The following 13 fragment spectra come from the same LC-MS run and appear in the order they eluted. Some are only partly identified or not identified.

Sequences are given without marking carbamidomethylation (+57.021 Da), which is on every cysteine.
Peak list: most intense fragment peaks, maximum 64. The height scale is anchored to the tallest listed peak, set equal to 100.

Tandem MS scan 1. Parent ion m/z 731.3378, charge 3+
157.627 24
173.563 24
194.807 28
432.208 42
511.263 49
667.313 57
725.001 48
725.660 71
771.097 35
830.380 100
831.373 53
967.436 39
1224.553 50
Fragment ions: 667.313 [y5], 830.380 [y6 +Y], 967.436 [y7 +H], 511.263 [b5], 1224.553 [b13], 725.001 [precursor-H2O 3+]
Peptide: RPGAEPGQEGSTGHYNQYSR as its M+1 isotope
ID confidence: 0.60
Precursor neutral mass: 2190.992 Da (M+1 peak)

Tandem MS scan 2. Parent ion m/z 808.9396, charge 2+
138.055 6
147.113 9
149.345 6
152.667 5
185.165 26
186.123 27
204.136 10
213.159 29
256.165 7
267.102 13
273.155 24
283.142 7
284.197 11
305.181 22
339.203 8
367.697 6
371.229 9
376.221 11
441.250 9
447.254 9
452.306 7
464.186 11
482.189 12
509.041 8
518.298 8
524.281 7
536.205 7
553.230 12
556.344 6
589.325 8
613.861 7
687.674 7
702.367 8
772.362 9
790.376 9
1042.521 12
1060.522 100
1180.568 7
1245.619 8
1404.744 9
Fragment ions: 147.113 [y1 +K], 204.136 [y2 +G], 305.181 [y3 +T], 376.221 [y4 +A], 447.254 [y5 +A], 518.298 [y6 +A], 589.325 [y7 +A], 1060.522 [y12], 1245.619 [y14 +GK], 702.367 [y16 2+ +AS], 213.159 [b2 +VL], 284.197 [b3 +A], 371.229 [b4 +S], 556.344 [b6 +GK], 186.123 [y2-H2O], 1042.521 [y12-H2O], 185.165 [a2], 273.155 [internal SGK]
Peptide: VLASGKPAESSAAAATGK as its M+1 isotope
ID confidence: 0.99
Protein match: NADH dehydrogenase [ubiquinone] 1 alpha subcomplex subunit 7 (NDUFA7, A0A6J2CF68)
Organism: Zalophus californianus
Precursor neutral mass: 1615.865 Da (M+1 peak)
Stretches of unproven order: V1-L2, G5-K6, P7-S11

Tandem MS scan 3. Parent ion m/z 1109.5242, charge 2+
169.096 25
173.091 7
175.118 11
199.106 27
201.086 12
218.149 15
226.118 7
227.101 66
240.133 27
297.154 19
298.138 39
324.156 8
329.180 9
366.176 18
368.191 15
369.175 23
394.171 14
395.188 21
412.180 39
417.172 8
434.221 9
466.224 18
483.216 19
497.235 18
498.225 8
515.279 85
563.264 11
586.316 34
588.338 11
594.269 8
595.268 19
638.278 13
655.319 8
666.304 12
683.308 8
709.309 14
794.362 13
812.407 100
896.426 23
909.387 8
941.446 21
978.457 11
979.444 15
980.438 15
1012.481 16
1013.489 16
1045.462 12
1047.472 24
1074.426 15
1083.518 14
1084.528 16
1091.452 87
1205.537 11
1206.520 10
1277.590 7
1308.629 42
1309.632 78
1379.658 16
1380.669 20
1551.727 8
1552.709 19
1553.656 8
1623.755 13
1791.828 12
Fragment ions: 218.149 [y2 +AK], 515.279 [y5 +PAE], 586.316 [y6 +A], 812.407 [y8 +PE], 941.446 [y9 +E], 1012.481 [y10 +A], 1083.518 [y11 +A], 1309.632 [y13 +PQ(+0.98)], 655.319 [y13 2+], 1380.669 [y14 +A], 1552.709 [y16 +GD], 1623.755 [y17 +A], 1791.828 [y19 +PA], 896.426 [y19 2+], 201.086 [b2 +AE], 298.138 [b3 +P], 595.268 [b6 +EPA], 666.304 [b7 +A], 909.387 [b10 +GDA], 1206.520 [b13 +PQ(+0.98)A], 329.180 [y3-H2O], 173.091 [a2], 169.096 [internal PA], 199.106 [internal EP-CO], 227.101 [internal EP], 240.133 [internal PAA], 297.154 [internal PAAG], 369.175 [internal EPAA], 395.188 [internal PEPA], 412.180 [internal PAAGD], 466.224 [internal PEPAA], 483.216 [internal PAAGDA], 1013.489 [y10 M+1], 1084.528 [y11 M+1]
Peptide: AEPEPAAGDAPQ(+0.98)AAEPEAPAEAK
ID confidence: 0.70
Next best: AEPEPAAGDAPQAAEPEAPAEAK as its M+1 isotope (prob. 0.15)
Protein match: Brain acid soluble protein 1 (BASP1, A0A6J2E201)
Organism: Zalophus californianus
Precursor neutral mass: 2217.034 Da

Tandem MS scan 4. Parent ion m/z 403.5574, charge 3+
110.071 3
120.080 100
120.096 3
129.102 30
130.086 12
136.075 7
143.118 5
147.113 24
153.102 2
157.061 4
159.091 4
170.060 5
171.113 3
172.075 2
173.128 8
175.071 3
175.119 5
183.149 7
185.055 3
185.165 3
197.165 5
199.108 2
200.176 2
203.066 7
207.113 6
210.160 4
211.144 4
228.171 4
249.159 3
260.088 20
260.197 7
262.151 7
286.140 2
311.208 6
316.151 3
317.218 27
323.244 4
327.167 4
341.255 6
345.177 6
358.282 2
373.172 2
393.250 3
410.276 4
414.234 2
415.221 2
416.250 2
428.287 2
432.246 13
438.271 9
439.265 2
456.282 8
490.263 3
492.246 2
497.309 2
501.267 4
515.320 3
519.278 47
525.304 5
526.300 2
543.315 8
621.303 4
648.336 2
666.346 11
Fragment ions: 147.113 [y1 +K], 260.197 [y2 +L], 317.218 [y3 +G], 432.246 [y4 +D], 519.278 [y5 +S], 666.346 [y6 +F], 228.171 [b2 +KV], 341.255 [b3 +L], 456.282 [b4 +N(+0.98)], 543.315 [b5 +S], 129.102 [y1-H2O], 130.086 [y1-NH3], 414.234 [y4-H2O], 415.221 [y4-NH3], 501.267 [y5-H2O], 648.336 [y6-H2O], 210.160 [b2-H2O], 211.144 [b2-NH3], 323.244 [b3-H2O], 438.271 [b4-H2O], 525.304 [b5-H2O], 200.176 [a2], 428.287 [a4], 515.320 [a5], 143.118 [internal GL-CO], 171.113 [internal GL], 175.071 [internal N(+0.98)S-CO], 185.055 [internal N(+0.98)S-H2O], 203.066 [internal N(+0.98)S], 260.088 [internal SDG], 286.140 [internal DGL], 316.151 [internal LN(+0.98)S], 373.172 [internal SDGL], 120.080 [imm F]
Peptide: KVLN(+0.98)SFSDGLK
ID confidence: 0.99
Error: +4.6 ppm
Precursor neutral mass: 1207.650 Da
Stretches of unproven order: K1-V2

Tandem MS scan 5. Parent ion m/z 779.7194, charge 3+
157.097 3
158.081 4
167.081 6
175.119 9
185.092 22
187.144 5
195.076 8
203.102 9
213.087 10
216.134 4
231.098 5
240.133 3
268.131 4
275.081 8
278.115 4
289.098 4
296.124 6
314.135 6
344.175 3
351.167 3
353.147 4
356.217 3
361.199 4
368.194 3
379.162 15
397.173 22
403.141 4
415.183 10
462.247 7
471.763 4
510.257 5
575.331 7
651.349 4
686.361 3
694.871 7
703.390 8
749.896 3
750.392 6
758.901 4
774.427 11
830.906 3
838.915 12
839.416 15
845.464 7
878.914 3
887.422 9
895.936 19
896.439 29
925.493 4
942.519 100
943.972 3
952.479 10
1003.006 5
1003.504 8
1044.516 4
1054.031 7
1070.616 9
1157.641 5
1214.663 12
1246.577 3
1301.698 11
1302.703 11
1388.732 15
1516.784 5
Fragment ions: 175.119 [y1 +R], 361.199 [y2 +W], 462.247 [y3 +T], 575.331 [y4 +L], 703.390 [y5 +Q], 774.427 [y6 +A], 845.464 [y7 +A], 942.519 [y8 +P], 471.763 [y8 2+], 1070.616 [y9 +K], 1157.641 [y10 +S], 1214.663 [y11 +G], 1301.698 [y12 +S], 651.349 [y12 2+], 1388.732 [y13 +S], 694.871 [y13 2+], 1516.784 [y14 +Q], 758.901 [y14 2+], 838.915 [y15 2+ +C], 895.936 [y16 2+ +N], 952.479 [y17 2+ +L], 1003.006 [y18 2+ +T], 231.098 [b2 +ET], 344.175 [y2-NH3], 686.361 [y5-NH3], 925.493 [y8-NH3], 749.896 [y14-H2O 2+], 750.392 [y14-NH3 2+], 887.422 [y16-NH3 2+], 943.972 [y17-NH3 2+], 1044.516 [y19-H2O 2+], 213.087 [b2-H2O], 314.135 [b3-H2O], 415.183 [b4-H2O], 203.102 [a2], 216.134 [internal SK], 240.133 [internal PAA], 275.081 [internal NC], 289.098 [internal CQ], 368.194 [internal PAAQ], 403.141 [internal NCQ], 839.416 [y15 2+ M+1], 896.439 [y16 2+ M+1], 1003.504 [y18 2+ M+1], 1302.703 [y12 M+1]
Peptide: ETTTLNCQSSGSKPAAQLTWR as its M+1 isotope
ID confidence: 0.99
Protein match: Cell adhesion molecule 3 (CADM3, A0A6J2EDW5)
Organism: Zalophus californianus
Precursor neutral mass: 2336.136 Da (M+1 peak)
Stretches of unproven order: E1-T2

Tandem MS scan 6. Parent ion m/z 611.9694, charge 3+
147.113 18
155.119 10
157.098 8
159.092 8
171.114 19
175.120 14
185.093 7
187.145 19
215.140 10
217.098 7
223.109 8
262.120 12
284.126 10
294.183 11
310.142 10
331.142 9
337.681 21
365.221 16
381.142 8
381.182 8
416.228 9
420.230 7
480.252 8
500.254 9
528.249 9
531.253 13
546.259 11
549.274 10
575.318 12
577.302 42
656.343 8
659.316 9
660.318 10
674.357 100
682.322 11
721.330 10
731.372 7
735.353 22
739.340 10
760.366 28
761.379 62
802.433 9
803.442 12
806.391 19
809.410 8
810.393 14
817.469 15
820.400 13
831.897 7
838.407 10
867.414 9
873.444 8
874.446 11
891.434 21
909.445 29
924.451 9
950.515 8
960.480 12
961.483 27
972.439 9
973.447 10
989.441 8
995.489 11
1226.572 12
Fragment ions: 147.113 [y1 +K], 294.183 [y2 +F], 365.221 [y3 +A], 480.252 [y4 +D], 577.302 [y5 +P], 674.357 [y6 +P], 337.681 [y6 2+], 924.451 [y8 +YS], 995.489 [y9 +A], 1226.572 [y12 +GSS], 682.322 [y13 2+ +H], 831.897 [y16 2+ +GLE], 867.414 [y17 2+ +A], 171.114 [b2 +VA], 838.407 [b9], 909.445 [b10 +A], 656.343 [y6-H2O], 820.400 [b9-H2O], 891.434 [b10-H2O], 157.098 [internal SP-CO], 185.093 [internal SP], 284.126 [internal PDA], 310.142 [internal PPD], 381.182 [internal PPDA], 528.249 [internal PPDAF]
Peptide: VAGLEHGSSAYSPPDAFK as its M+1 isotope
ID confidence: 0.99
Protein match: Neuronal pentraxin receptor (NPTXR, A0A6J2D748)
Organism: Zalophus californianus
Precursor neutral mass: 1832.886 Da (M+1 peak)
Stretches of unproven order: G3-E5, G7-S9, Y11-S12

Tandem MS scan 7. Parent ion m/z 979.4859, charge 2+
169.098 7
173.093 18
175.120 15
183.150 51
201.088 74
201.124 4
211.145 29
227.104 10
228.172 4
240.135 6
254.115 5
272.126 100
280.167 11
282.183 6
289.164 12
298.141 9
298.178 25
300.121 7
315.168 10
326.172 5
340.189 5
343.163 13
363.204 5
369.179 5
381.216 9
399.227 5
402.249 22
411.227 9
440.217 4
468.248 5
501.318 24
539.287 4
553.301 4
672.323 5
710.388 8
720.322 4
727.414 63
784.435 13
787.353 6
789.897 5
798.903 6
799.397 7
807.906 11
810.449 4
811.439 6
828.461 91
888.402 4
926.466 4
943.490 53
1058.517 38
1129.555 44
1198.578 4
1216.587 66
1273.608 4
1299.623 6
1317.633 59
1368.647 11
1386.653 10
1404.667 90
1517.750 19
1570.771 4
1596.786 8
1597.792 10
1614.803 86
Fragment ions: 175.120 [y1 +R], 289.164 [y2 +N], 402.249 [y3 +L], 501.318 [y4 +V], 727.414 [y6 +PE], 828.461 [y7 +T], 943.490 [y8 +D], 1058.517 [y9 +D], 1129.555 [y10 +A], 1216.587 [y11 +S], 1317.633 [y12 +T], 1404.667 [y13 +S], 1517.750 [y14 +L], 1614.803 [y15 +P], 807.906 [y15 2+], 201.088 [b2 +AE], 272.126 [b3 +A], 343.163 [b4 +A], 440.217 [b5 +P], 553.301 [b6 +L], 710.388 [y6-NH3], 810.449 [y7-H2O], 811.439 [y7-NH3], 926.466 [y8-NH3], 1198.578 [y11-H2O], 1299.623 [y12-H2O], 1386.653 [y13-H2O], 1596.786 [y15-H2O], 1597.792 [y15-NH3], 798.903 [y15-H2O 2+], 799.397 [y15-NH3 2+], 254.115 [b3-H2O], 173.093 [a2], 315.168 [a4], 169.098 [internal AP], 183.150 [internal PL-CO], 201.124 [internal LS], 211.145 [internal PL], 227.104 [internal PE], 240.135 [internal AAP], 280.167 [internal PLS-H2O], 282.183 [internal APL], 298.178 [internal PLS], 326.172 [internal PEV], 369.179 [internal EAAP], 399.227 [internal PLST]
Peptide: AEAAPLSTSADDTPEVLNR as its M+1 isotope
ID confidence: 0.99
Protein match: Phosphatidate cytidylyltransferase (CDS2, A0A6J2F6K7)
Organism: Zalophus californianus
Precursor neutral mass: 1956.957 Da (M+1 peak)
Stretches of unproven order: A1-E2, P14-E15

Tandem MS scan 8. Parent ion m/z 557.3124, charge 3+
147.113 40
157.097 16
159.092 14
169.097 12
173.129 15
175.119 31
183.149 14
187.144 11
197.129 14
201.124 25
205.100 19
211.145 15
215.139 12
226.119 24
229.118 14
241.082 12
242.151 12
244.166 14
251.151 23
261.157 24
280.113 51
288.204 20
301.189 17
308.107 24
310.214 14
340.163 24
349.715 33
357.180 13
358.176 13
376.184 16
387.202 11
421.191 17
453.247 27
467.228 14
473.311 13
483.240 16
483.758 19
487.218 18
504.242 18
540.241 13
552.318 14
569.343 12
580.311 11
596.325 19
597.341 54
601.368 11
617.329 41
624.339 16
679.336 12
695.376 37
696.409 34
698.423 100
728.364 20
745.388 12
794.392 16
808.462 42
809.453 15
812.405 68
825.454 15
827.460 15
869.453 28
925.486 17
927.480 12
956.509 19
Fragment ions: 147.113 [y1 +K], 473.311 [y4 +NLV], 601.368 [y5 +Q], 301.189 [y5 2+], 698.423 [y6 +P], 349.715 [y6 2+], 827.460 [y7 +E], 956.509 [y8 +E], 809.453 [y7-H2O], 387.202 [b3-H2O], 597.341 [b5-H2O], 696.409 [b6-H2O], 825.454 [b7-H2O], 310.214 [internal PLV], 340.163 [internal PQN], 453.247 [internal PQNL], 552.318 [internal PQNLV]
Peptide: EFKPLVEEPQNLVK
ID confidence: 0.90
Error: +4.0 ppm
Protein match: Albumin (ALB, A0A6J2DJK1)
Organism: Zalophus californianus
Precursor neutral mass: 1668.915 Da
Stretches of unproven order: E1-V6, N11-V13

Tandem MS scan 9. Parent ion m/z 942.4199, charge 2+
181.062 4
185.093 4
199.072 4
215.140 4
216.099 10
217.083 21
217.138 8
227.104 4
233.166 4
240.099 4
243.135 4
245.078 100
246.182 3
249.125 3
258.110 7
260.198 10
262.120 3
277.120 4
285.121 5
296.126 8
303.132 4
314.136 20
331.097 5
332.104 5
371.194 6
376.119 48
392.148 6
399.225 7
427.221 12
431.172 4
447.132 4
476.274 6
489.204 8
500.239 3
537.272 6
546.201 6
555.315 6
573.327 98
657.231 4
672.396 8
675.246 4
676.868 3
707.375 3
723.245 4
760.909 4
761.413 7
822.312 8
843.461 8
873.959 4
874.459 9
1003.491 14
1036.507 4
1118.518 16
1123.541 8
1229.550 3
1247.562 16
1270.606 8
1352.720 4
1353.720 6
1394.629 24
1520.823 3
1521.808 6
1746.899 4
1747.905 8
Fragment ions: 260.198 [y2 +IK], 476.274 [y4 +SE], 573.327 [y5 +P], 672.396 [y6 +V], 843.461 [y8 +GN], 1003.491 [y9 +C], 1118.518 [y10 +D], 1247.562 [y11 +E], 1394.629 [y12 +F], 245.078 [b2 +DE], 376.119 [b3 +M], 489.204 [b4 +I], 555.315 [y5-H2O], 1229.550 [y11-H2O], 217.083 [a2], 185.093 [internal PS], 215.140 [internal EI-CO], 243.135 [internal EI], 249.125 [internal FE-CO], 277.120 [internal FE], 296.126 [internal PSE-H2O], 314.136 [internal PSE], 332.104 [internal CGN], 392.148 [internal FED], 427.221 [internal PSEI], 431.172 [internal CGNV], 447.132 [internal DCGN]
Peptide: DEMIFEDCGNVPSEIK as its M+1 isotope
ID confidence: 0.99
Protein match: Sodium/potassium-transporting ATPase subunit beta (ATP1B1, A0A6J2EAS0)
Organism: Zalophus californianus
Precursor neutral mass: 1882.825 Da (M+1 peak)
Stretches of unproven order: D1-E2, G9-N10, S13-E14, I15-K16

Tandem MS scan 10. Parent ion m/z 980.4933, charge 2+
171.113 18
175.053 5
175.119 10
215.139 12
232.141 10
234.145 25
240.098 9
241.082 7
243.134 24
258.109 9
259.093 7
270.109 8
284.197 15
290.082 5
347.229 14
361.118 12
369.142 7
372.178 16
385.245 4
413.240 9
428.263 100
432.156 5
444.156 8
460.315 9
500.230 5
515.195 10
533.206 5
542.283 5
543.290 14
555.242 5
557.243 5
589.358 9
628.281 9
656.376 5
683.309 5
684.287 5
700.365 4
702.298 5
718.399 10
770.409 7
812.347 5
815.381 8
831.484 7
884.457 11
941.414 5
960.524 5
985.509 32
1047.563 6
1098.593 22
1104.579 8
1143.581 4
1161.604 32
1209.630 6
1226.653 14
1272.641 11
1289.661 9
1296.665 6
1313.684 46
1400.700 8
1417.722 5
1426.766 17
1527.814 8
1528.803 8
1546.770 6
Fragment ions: 234.145 [y2 +SK], 347.229 [y3 +I], 460.315 [y4 +L], 589.358 [y5 +E], 718.399 [y6 +E], 831.484 [y7 +L], 960.524 [y8 +E], 1047.563 [y9 +S], 1104.579 [y10 +G], 1161.604 [y11 +G], 1289.661 [y12 +Q], 1417.722 [y13 +Q], 1546.770 [y14 +E], 171.113 [b2 +AV], 284.197 [b3 +L], 413.240 [b4 +E], 542.283 [b5 +E], 1143.581 [y11-H2O], 1272.641 [y12-NH3], 1400.700 [y13-NH3], 700.365 [y13-H2O 2+], 385.245 [a4], 372.178 [internal LEE], 543.290 [b5 M+1]
Peptide: AVLEEQQGGSELEELISK as its M+1 isotope
ID confidence: 0.80
Next best: AVLEEQ(+0.98)QGGSELEELISK (prob. 0.05)
Protein match: Epidermal growth factor receptor kinase substrate 8-like protein 2 (EPS8L2, A0A6J2BW35)
Organism: Zalophus californianus
Precursor neutral mass: 1958.972 Da (M+1 peak)

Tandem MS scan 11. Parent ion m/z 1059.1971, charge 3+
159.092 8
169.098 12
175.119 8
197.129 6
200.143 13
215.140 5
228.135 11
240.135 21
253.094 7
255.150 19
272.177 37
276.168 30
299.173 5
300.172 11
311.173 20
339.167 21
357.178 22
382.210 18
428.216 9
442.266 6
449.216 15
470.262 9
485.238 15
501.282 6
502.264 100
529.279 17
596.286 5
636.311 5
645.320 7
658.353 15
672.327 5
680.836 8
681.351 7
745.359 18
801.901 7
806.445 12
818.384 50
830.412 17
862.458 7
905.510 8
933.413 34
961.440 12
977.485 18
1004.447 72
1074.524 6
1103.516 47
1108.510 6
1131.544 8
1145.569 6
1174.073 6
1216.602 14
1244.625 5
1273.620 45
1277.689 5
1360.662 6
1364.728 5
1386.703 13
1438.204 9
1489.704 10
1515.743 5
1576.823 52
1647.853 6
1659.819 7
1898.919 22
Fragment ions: 175.119 [y1 +R], 276.168 [y2 +T], 502.264 [y4 +PE], 658.353 [y6 +GV], 818.384 [y7 +C], 933.413 [y8 +D], 1004.447 [y9 +A], 1103.516 [y10 +V], 1216.602 [y11 +L], 1273.620 [y12 +G], 1386.703 [y13 +L], 1515.743 [y14 +E], 1898.919 [y19], 1174.073 [y23 2+], 1438.204 [y29 2+], 300.172 [b2 +WL], 1659.819 [b17], 830.412 [b17 2+], 485.238 [y4-NH3], 272.177 [a2], 169.098 [internal PA], 197.129 [internal PV], 240.135 [internal PAA], 253.094 [internal HD], 311.173 [internal PAAA], 382.210 [internal PAAAA], 449.216 [internal PVHD], 529.279 [internal PAAAAF], 159.092 [imm W]
Peptide: WLPAAAAFPVHDPASGAELGLVADCGVPETR as its M+1 isotope
ID confidence: 0.99
Protein match: Succinate-semialdehyde dehydrogenase (ALDH5A1, A0A6J2DVH5)
Organism: Zalophus californianus
Precursor neutral mass: 3174.569 Da (M+1 peak)
Stretches of unproven order: W1-L2, P3-F8, P9-D12, P13-A17, G26-V27, P28-E29

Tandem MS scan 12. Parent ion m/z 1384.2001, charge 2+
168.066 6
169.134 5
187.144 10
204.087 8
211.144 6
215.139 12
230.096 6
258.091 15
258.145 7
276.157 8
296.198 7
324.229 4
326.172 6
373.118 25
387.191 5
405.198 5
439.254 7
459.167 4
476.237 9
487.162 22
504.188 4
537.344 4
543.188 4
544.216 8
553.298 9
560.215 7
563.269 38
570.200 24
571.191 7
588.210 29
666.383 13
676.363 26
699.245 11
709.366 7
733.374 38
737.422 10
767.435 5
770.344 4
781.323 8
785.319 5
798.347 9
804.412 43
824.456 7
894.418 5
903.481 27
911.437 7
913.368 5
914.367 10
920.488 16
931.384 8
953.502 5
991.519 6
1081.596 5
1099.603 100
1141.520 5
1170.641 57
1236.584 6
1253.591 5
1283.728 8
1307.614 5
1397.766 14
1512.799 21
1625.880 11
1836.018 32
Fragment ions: 276.157 [y2 +EK], 405.198 [y3 +E], 476.237 [y4 +A], 563.269 [y5 +S], 733.374 [y7 +GI], 804.412 [y8 +A], 903.481 [y9 +V], 1099.603 [y11 +PV], 1170.641 [y12 +A], 1283.728 [y13 +I], 1397.766 [y14 +N], 1512.799 [y15 +D], 1625.880 [y16 +I], 1836.018 [y18 +PI], 215.139 [b2 +TL], 931.384 [b8], 1141.520 [b10 +PI], 258.145 [y2-H2O], 387.191 [y3-H2O], 1081.596 [y11-H2O], 326.172 [b3-H2O], 913.368 [b8-H2O], 914.367 [b8-NH3], 187.144 [a2], 211.144 [internal PI], 230.096 [internal PC-CO], 258.091 [internal PC], 296.198 [internal PVV], 324.229 [internal PII], 373.118 [internal PCD], 439.254 [internal PIID], 487.162 [internal PCDN], 537.344 [internal PVVAGI], 553.298 [internal PIIDN], 588.210 [internal PCDNT], 666.383 [internal PIIDNI]
Peptide: TLEPCDNTPIIDNIAPVVAGISAEEK as its M+1 isotope
ID confidence: 0.99
Protein match: Kinesin-like protein (KIF5C, A0A6J2CKN6)
Organism: Zalophus californianus
Precursor neutral mass: 2766.386 Da (M+1 peak)
Stretches of unproven order: T1-L2, E3-T8, P9-I10, P16-V17, G20-I21, E25-K26

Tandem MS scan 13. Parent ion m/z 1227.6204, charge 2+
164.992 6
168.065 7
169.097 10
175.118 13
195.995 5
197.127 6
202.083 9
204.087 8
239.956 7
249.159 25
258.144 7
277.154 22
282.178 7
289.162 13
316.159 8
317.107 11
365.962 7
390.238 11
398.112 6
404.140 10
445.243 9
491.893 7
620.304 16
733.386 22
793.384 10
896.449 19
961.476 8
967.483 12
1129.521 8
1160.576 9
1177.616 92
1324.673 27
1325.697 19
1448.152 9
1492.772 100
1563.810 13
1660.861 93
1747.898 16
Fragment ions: 175.118 [y1 +R], 289.162 [y2 +N], 620.304 [y5 +TTE], 733.386 [y6 +L], 896.449 [y7 +Y], 967.483 [y8 +A], 1177.616 [y10 +PL], 1324.673 [y11 +F], 1492.772 [y13 +PA], 1563.810 [y14 +A], 1660.861 [y15 +P], 1747.898 [y16 +S], 277.154 [b2 +YI], 390.238 [b3 +L], 793.384 [b7], 961.476 [b9 +PA], 1160.576 [y10-NH3], 249.159 [a2], 169.097 [internal PA], 202.083 [internal NS], 282.178 [internal PLA], 317.107 [internal SDN], 404.140 [internal SDNS], 445.243 [internal PLAY]
Peptide: YILSDNSPAPAFPLAYLTTENR as its M+1 isotope
ID confidence: 0.80
Next best: YILSDN(+0.98)SPAPAFPLAYLTTENR (prob. 0.15)
Protein match: Carnitine O-palmitoyltransferase 2, mitochondrial (CPT2, A0A6J2BFH6)
Organism: Zalophus californianus
Precursor neutral mass: 2453.226 Da (M+1 peak)

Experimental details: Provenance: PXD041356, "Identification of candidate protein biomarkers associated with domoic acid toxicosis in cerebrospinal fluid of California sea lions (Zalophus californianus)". This one is from Zalophus californianus. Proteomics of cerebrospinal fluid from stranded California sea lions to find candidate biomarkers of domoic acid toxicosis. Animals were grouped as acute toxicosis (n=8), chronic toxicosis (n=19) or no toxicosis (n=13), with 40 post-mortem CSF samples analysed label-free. Recorded for this sample: material: cerebrospinal fluid; setting: stranded animals in rehabilitation, collected post-mortem. The proteins had been digested by trypsin. Instrument used: Orbitrap Fusion Lumos.